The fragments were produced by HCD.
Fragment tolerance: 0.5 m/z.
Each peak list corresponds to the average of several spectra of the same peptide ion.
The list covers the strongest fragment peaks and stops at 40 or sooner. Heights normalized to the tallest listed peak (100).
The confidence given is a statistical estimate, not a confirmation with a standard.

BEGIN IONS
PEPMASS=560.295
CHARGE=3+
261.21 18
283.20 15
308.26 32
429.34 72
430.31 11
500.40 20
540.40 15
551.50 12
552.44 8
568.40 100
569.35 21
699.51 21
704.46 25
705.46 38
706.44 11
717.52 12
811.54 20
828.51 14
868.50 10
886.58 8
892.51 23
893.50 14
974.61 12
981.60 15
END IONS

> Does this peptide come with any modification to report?
Negative.

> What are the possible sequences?
HGIPYHYLPTAPANK (confident)

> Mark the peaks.
261.21 = y2, 429.34 = y4, 500.40 = y5, 811.54 = y8, 974.61 = y9, 308.26 = b3, 568.40 = b5, 705.46 = b6, 868.50 = b7, 981.60 = b8, 430.31 = y4 M+1, 569.35 = b5 M+1, 706.44 = b6 M+1

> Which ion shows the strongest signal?
The signal at m/z 568.40 is annotated b5: the first 5 residues (HGIPY), charge 1+.

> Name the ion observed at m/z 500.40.
You are looking at y5 at m/z 500.40, which corresponds to the last 5 residues (APANK), charge 1+.